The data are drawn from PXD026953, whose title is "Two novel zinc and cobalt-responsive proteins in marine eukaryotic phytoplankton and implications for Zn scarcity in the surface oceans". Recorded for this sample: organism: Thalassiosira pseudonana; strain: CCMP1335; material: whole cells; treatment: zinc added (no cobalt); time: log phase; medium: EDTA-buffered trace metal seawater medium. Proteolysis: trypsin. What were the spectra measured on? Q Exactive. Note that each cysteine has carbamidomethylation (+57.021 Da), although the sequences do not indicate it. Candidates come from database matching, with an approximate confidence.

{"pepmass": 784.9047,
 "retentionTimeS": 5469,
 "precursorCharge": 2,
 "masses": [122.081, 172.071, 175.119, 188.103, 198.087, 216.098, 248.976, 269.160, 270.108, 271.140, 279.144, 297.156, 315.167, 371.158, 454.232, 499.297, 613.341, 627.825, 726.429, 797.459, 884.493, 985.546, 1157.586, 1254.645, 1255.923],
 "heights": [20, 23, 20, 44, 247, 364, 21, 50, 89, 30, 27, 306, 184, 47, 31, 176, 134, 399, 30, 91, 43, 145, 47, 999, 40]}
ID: NTVPGDTSALNPGGIR (confidence 0.99)
Modified residues: none
Formula: C65H109N21O24
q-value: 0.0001
Residues whose order the peaks leave open: N1-T2, G5-D6, P12-I15
Ions assigned: 175.119 y1; 499.297 y5; 613.341 y6; 726.429 y7; 797.459 y8; 884.493 y9; 985.546 y10; 1157.586 y12; 1254.645 y13; 627.825 y13^2; 216.098 b2; 315.167 b3; 198.087 b2-18; 297.156 b3-18; 188.103 a2; 270.108 int. PGD; 371.158 int. PGDT